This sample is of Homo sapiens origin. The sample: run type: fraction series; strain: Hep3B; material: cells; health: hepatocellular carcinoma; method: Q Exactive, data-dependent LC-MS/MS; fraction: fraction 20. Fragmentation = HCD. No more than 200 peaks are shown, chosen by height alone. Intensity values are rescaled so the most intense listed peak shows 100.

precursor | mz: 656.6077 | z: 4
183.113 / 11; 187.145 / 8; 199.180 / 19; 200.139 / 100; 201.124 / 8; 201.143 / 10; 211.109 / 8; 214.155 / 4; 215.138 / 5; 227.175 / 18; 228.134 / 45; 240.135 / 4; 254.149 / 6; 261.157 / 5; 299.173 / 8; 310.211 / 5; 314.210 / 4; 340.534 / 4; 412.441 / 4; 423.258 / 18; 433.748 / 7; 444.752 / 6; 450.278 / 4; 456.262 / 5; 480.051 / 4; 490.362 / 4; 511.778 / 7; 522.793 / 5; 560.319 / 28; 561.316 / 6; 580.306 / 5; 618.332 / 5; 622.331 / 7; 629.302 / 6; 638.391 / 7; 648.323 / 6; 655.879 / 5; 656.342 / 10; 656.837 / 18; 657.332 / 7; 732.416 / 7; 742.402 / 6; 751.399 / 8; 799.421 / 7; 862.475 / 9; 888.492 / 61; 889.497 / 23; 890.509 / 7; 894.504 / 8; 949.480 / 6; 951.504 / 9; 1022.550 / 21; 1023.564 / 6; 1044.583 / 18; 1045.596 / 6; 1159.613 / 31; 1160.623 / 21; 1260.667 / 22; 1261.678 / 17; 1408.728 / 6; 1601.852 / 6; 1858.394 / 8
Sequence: NLASLLLHC[Carbamidomethyl]VQLTDGVSQIHYIK as its M+1 isotope [very likely, 90%]
Theoretical neutral mass: 2621.3999 Da; Backbone bonds with an ion: 11 of 22; Protein's organism: Homo sapiens; Residues the ladder does not order: N1-L2, S4-L7, H8-C9, Q11-L12, G15-V16, S17-I19, Y21-K23
Assigned peaks:
  183.113 internal SL-18
  187.145 internal LT-28
  199.180 internal LL-28
  200.139 a2
  201.124 internal SL
  201.143 a2 M+1
  211.109 b2-17
  215.138 internal LT
  227.175 internal LL
  228.134 b2
  299.173 b3
  314.210 internal SLL
  423.258 y3
  444.752 y7^2
  511.778 b9^2
  522.793 y9^2
  560.319 y4
  580.306 y10^2
  622.331 y11-17^2
  732.416 b13^2
  742.402 y13-18^2
  751.399 y13^2
  888.492 y7
  889.497 y7 M+1
  949.480 y16^2
  1022.550 b9
  1044.583 y9
  1159.613 y10
  1160.623 y10 M+1
  1260.667 y11
  1261.678 y11 M+1